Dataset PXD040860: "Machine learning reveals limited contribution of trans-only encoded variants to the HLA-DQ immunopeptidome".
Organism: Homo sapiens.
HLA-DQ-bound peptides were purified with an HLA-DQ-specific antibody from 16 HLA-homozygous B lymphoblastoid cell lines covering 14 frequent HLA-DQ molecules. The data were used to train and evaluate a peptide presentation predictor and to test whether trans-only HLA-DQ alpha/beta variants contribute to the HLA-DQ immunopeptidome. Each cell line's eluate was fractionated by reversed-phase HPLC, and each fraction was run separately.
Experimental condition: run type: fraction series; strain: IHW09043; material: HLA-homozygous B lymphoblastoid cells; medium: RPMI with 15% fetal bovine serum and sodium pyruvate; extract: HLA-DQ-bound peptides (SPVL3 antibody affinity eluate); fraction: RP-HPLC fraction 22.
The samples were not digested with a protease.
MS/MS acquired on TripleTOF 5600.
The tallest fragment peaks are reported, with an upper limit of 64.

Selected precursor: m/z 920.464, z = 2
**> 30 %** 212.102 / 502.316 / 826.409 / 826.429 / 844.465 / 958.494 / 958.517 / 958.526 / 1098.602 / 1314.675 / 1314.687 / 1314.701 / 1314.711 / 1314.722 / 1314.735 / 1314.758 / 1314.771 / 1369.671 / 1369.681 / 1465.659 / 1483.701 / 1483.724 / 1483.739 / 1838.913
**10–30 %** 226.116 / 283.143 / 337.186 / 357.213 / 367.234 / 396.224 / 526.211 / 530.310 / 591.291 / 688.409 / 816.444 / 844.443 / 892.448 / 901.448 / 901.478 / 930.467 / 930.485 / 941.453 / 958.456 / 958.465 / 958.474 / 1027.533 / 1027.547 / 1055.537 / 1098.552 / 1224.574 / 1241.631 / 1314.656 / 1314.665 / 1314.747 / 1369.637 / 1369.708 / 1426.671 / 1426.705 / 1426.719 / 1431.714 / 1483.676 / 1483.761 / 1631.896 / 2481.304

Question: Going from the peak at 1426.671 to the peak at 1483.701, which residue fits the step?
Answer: That is a gap of 57.030, so it matches glycine (G) (residue mass 57.021).

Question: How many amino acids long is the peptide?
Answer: Residues: 17.

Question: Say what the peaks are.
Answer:
b_3 283.14
y_4 357.21
b_15++ 826.41
b_8 892.45
a_9 1027.53
b_9 1055.54
b_10-NH3 1224.57
b_10 1241.63
y_12 1314.70
b_11 1369.67
b_12 1426.67
b_13 1483.70

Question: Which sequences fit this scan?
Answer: {"GPQQDPRLYWQGGPALG": 0.99}

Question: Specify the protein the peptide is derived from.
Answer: CD70 antigen (CD70, P32970), residues 66 to 82.

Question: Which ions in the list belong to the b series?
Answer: b3, b8, b9, b10, b11, b12, b13 and b15.

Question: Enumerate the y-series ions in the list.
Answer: y4 and y12.